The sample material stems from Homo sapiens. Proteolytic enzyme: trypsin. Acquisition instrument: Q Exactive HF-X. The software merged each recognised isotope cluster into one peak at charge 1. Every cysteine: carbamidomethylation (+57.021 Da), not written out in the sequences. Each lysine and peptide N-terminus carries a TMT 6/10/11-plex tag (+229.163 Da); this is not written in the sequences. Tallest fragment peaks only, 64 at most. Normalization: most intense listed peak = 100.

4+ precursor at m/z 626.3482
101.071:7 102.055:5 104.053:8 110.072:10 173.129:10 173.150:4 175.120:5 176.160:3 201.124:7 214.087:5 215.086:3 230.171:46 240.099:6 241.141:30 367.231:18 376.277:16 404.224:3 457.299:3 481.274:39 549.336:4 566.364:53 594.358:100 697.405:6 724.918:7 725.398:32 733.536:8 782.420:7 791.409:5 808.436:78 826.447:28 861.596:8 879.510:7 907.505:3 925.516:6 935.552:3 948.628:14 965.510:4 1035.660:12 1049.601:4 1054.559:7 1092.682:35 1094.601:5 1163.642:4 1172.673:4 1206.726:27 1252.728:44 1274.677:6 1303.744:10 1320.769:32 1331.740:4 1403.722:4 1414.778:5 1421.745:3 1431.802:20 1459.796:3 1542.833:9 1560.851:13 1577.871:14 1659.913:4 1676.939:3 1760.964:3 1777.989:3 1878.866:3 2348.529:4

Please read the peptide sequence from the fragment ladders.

With a charge of 4+, the precursor at m/z 626.3482 amounts to 2501.364 Da as a neutral molecule.

We read the y series from the C-terminus, starting from water plus a proton (19.018):
y1 376.277: +357.259 = K(+229.16)
y2 733.536: +357.259 = K(+229.16)
y3 861.596: +128.060 = Q
y4 948.628: +87.032 = S
y5 1035.660: +87.032 = S
y6 1092.682: +57.022 = G
y7 1206.726: +114.044 = N
y8 1320.769: +114.043 = N
y10 1577.871: +257.102 = maybe A + W, or C(+57.02) + P, or E + Q; order not shown
y11 1676.939: +99.068 = V
y12 1777.989: +101.050 = T
Step from the last y ion to MH+: 724.38 = a stretch that the mass alone does not identify

b series (read from the N-terminus; start 1.007, a proton):
b1 367.231: +366.224 = H with the terminal +229.16
b2 481.274: +114.043 = N
b3 594.358: +113.084 = L/I
b4 725.398: +131.040 = M
b5 826.447: +101.049 = T
b6 925.516: +99.069 = V
b7 1054.559: +129.043 = E

b 1054.559 plus y 1320.769 differs from the neutral mass plus two protons by 128.05 = Q

With a calculated mass of 2501.363 Da, HNLMTVEQNNGSSQKK is the matched peptide. Note that the steps do not separate L from I.

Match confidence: 99%
Peak labels: 101.07 immonium Q | 102.06 immonium E | 104.05 immonium M | 110.07 immonium H | 173.13 TV-CO internal | 201.12 TV internal | 230.17 tag ion | 241.14 b(2)^2+ | 367.23 b(1) | 376.28 y(1) | 481.27 b(2) | 566.36 a(3) | 594.36 b(3) | 697.41 a(4) | 724.92 y(9)^2+ | 725.40 b(4) | 733.54 y(2) | 808.44 b(5)-H2O | 826.45 b(5) | 861.60 y(3) | 907.51 b(6)-H2O | 925.52 b(6) | 948.63 y(4) | 1035.66 y(5) | 1054.56 b(7) | 1092.68 y(6) | 1206.73 y(7) | 1303.74 y(8)-NH3 | 1320.77 y(8) | 1431.80 y(9)-NH3 | 1560.85 y(10)-NH3 | 1577.87 y(10) | 1659.91 y(11)-NH3 | 1676.94 y(11) | 1760.96 y(12)-NH3 | 1777.99 y(12)